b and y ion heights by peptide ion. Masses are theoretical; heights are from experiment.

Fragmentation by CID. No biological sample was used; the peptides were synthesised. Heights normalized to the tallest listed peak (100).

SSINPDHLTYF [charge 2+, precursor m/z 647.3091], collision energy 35
<pre>
288.155  3 = b3
329.150  40 = y2
376.172  2 = b7(2+)
398.187  2 = y6(2+)
402.198  12 = b4
430.197  3 = y3
446.714  2 = y7(2+)
483.238  7 = b9(2+)
499.251  10 = b5
543.281  7 = y4
560.277  22 = y9(2+)
564.770  100 = b10(2+)
614.278  14 = b6
680.340  3 = y5
751.337  4 = b7
795.367  6 = y6
864.421  6 = b8
892.420  36 = y7
965.469  63 = b9
1006.463  18 = y8
1119.547  2 = y9
1128.532  20 = b10
</pre>

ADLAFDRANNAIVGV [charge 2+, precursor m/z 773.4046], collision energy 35
<pre>
274.176  11 = y3
300.155  1 = b3
371.193  1 = b4
387.260  4 = y4
395.198  1 = b7(2+)
457.264  1 = y9(2+)
458.297  3 = y5
487.738  1 = b9(2+)
518.261  1 = b5
544.760  2 = b10(2+)
572.340  5 = y6
580.278  26 = b11(2+)
588.312  1 = y11(2+)
633.288  3 = b6
636.820  76 = b12(2+)
680.373  4 = y13(2+)
686.354  100 = b13(2+)
686.383  100 = y7
714.865  34 = b14(2+)
757.420  1 = y8
789.389  3 = b7
860.426  4 = b8
913.521  2 = y9
974.469  5 = b9
1028.548  3 = y10
1088.512  9 = b10
1159.549  18 = b11
1175.617  2 = y11
1246.654  1 = y12
1272.633  59 = b12
1371.702  1 = b13
1428.723  1 = b14
</pre>

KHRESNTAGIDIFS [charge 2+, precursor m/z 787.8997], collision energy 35
<pre>
253.118  3 = y2
266.161  1 = b2
366.202  1 = y3
422.262  2 = b3
427.217  1 = b7(2+)
462.736  1 = b8(2+)
481.229  2 = y4
547.789  15 = b10(2+)
551.305  3 = b4
594.313  2 = y5
605.302  74 = b11(2+)
638.337  3 = b5
651.335  2 = y6
655.323  4 = y12(2+)
661.844  86 = b12(2+)
722.372  3 = y7
723.852  37 = y13(2+)
735.378  100 = b13(2+)
752.380  7 = b6
823.420  1 = y8
853.427  3 = b7
924.465  12 = b8
981.486  4 = b9
1024.495  1 = y10
1094.570  13 = b10
1153.537  1 = y11
1209.597  12 = b11
1309.638  5 = y12
1322.681  2 = b12
1446.697  4 = y13
</pre>

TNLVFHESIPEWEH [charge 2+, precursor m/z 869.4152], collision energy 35
<pre>
285.119  2 = y2
329.182  6 = b3
421.214  1 = b7(2+)
428.250  3 = b4
449.209  1 = y7(2+)
471.199  9 = y3
513.730  1 = y8(2+)
521.272  1 = b9(2+)
575.319  2 = b5
582.259  3 = y9(2+)
600.241  2 = y4
634.320  1 = b11(2+)
655.794  3 = y10(2+)
697.294  100 = y5
705.328  4 = y11(2+)
712.378  7 = b6
761.870  6 = y12(2+)
791.880  1 = b13(2+)
810.378  7 = y6
818.891  1 = y13(2+)
841.420  17 = b7
897.410  12 = y7
928.452  9 = b8
1026.453  11 = y8
1041.536  55 = b9
1138.589  1 = b10
1163.512  23 = y9
1267.632  9 = b11
1310.580  20 = y10
1409.648  4 = y11
1453.711  7 = b12
1522.733  1 = y12
1582.754  19 = b13
</pre>

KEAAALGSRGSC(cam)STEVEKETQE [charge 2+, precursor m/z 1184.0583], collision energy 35
<pre>
400.219  1 = b4
471.256  2 = b5
506.209  1 = y4
584.340  4 = b6
594.793  1 = b12(2+)
634.304  15 = y5
638.309  2 = b13(2+)
641.362  3 = b7
670.288  1 = y11(2+)
688.833  3 = b14(2+)
728.394  3 = b8
742.315  1 = y13(2+)
753.354  5 = b15(2+)
763.347  12 = y6
802.888  13 = b16(2+)
820.365  1 = y14(2+)
862.415  11 = y7
867.410  21 = b17(2+)
884.495  11 = b9
892.392  2 = y16(2+)
931.457  27 = b18(2+)
941.516  3 = b10
948.934  4 = y17(2+)
984.452  3 = y18(2+)
991.458  35 = y8
995.979  58 = b19(2+)
1019.971  10 = y19(2+)
1028.548  11 = b11
1046.502  27 = b20(2+)
1055.490  44 = y20(2+)
1092.505  14 = y9
1110.532  100 = b21(2+)
1120.011  70 = y21(2+)
1188.579  1 = b12
1275.611  3 = b13
1339.568  3 = y11
1376.659  3 = b14
1426.600  3 = y12
1483.622  6 = y13
1505.701  30 = b15
1604.770  37 = b16
1639.723  4 = y14
1726.755  5 = y15
1733.812  30 = b17
1783.776  11 = y16
1861.907  4 = b18
1896.860  4 = y17
1967.897  2 = y18
1990.950  1 = b19
</pre>

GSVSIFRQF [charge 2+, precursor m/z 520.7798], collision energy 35
<pre>
145.061  1 = b2
166.086  6 = y1
244.129  2 = b3
294.145  8 = y2
299.161  1 = y4(2+)
331.161  8 = b4
374.211  1 = b7(2+)
399.219  1 = y6(2+)
438.240  14 = b8(2+)
444.245  23 = b5
448.753  16 = y7(2+)
450.246  20 = y3
492.269  1 = y8(2+)
591.314  6 = b6
597.314  100 = y4
710.398  17 = y5
747.415  20 = b7
797.430  30 = y6
875.473  17 = b8
896.499  1 = y7
</pre>

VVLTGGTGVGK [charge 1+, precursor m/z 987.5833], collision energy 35
<pre>
303.203  3 = y3
312.228  3 = b3
360.224  25 = y4
413.276  3 = b4
461.272  23 = y5
470.297  5 = b5
518.293  27 = y6
527.319  6 = b6
575.315  66 = y7
628.366  4 = b7
676.362  82 = y8
685.388  27 = b8
784.456  33 = b9
789.446  100 = y9
841.478  10 = b10
888.515  8 = y10
</pre>

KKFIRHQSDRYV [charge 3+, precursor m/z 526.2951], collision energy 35
<pre>
219.129  1 = y3(2+)
257.197  2 = b2
259.178  1 = b4(2+)
281.150  1 = y2
320.158  1 = y5(2+)
337.229  1 = b5(2+)
384.188  1 = y6(2+)
404.266  1 = b3
405.758  2 = b6(2+)
437.251  8 = y3
452.717  4 = y7(2+)
469.788  3 = b7(2+)
517.350  3 = b4
530.768  1 = y8(2+)
552.278  1 = y4
570.817  4 = b9(2+)
587.310  20 = y9(2+)
639.310  4 = y5
648.868  1 = b10(2+)
660.844  98 = y10(2+)
673.451  2 = b5
724.891  100 = y11(2+)
730.399  7 = b11(2+)
767.368  2 = y6
810.510  1 = b6
904.427  2 = y7
938.568  1 = b7
1025.600  1 = b8
1140.627  1 = b9
1173.612  1 = y9
</pre>